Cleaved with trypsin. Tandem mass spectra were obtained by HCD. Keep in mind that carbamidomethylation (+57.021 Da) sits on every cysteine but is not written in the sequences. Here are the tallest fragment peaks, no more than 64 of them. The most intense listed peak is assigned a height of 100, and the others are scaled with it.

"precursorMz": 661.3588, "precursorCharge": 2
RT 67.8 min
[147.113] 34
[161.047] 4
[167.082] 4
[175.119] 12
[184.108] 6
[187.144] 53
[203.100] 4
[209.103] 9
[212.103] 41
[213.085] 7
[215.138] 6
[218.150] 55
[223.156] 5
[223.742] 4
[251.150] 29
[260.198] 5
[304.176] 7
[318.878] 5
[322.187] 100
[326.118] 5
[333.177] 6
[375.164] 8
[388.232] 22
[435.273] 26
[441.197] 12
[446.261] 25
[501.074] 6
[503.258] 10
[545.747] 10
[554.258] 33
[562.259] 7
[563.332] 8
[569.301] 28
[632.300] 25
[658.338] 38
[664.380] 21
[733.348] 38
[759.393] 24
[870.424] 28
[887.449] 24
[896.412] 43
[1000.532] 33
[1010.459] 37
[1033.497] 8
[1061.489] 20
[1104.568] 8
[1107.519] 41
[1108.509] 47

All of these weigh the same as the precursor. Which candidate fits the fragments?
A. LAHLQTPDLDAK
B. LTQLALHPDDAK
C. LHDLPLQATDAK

Answer: A
Counting the matched b and y ions gives 14 for A, 5 for B and 5 for C.

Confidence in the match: 0.99
Ion assignments: b3 322.187, y2 218.150, y6 658.338, y1 147.113, y9 1000.532, internal-HL 251.150, y8-NH3 870.424, y10²⁺ 569.301, b4 435.273, y4 446.261, y8 887.449, y7 759.393, b6 664.380, internal-PDLD 441.197, internal-AH 209.103, b10 1104.568, b5 563.332, b3-H2O 304.176, internal-PD 213.085, y3 333.177, internal-HL-CO 223.156
Probably co-isolated: TLPNYTEDNVR, charge 2, m/z 661.32; its peaks: y1 175.119, b2 215.138, y3 388.232, y4 503.258, y5 632.300, y6 733.348, y7 896.412, y8 1010.459